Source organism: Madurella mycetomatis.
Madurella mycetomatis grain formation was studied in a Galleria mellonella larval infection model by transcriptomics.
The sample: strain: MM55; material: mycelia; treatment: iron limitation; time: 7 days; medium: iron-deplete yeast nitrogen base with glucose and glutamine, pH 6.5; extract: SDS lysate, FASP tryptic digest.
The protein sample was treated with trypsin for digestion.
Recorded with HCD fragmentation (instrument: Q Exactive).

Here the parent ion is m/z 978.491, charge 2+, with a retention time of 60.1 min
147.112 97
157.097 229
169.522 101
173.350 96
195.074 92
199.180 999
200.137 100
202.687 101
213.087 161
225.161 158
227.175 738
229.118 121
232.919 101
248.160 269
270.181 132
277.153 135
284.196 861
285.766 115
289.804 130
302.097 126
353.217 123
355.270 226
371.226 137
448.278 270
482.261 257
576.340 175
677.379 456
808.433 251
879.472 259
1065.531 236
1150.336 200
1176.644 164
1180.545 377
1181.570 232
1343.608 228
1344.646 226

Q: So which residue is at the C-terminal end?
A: Lysine, K.

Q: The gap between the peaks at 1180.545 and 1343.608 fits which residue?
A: It works out to 163.063, which fits tyrosine (Y) (residue mass 163.063).

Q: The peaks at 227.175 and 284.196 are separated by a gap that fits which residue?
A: The gap equals 57.021 and corresponds to glycine (G), which has a residue mass of 57.021.

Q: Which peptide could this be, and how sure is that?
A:
#1 IIGVETYDADAMTQSLTK (very likely)

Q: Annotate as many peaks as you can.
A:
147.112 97 y1
157.097 229 GV internal
169.522 101 none
173.350 96 none
195.074 92 none
199.180 999 a2
200.137 100 none
202.687 101 none
213.087 161 none
225.161 158 none
227.175 738 b2
229.118 121 VE internal
232.919 101 none
248.160 269 y2
270.181 132 IGV internal
277.153 135 none
284.196 861 b3
285.766 115 none
289.804 130 none
302.097 126 DAD internal
353.217 123 none
355.270 226 none
371.226 137 none
448.278 270 y4
482.261 257 none
576.340 175 y5
677.379 456 y6
808.433 251 y7
879.472 259 y8
1065.531 236 y10
1150.336 200 none
1176.644 164 none
1180.545 377 y11
1181.570 232 none
1343.608 228 y12
1344.646 226 none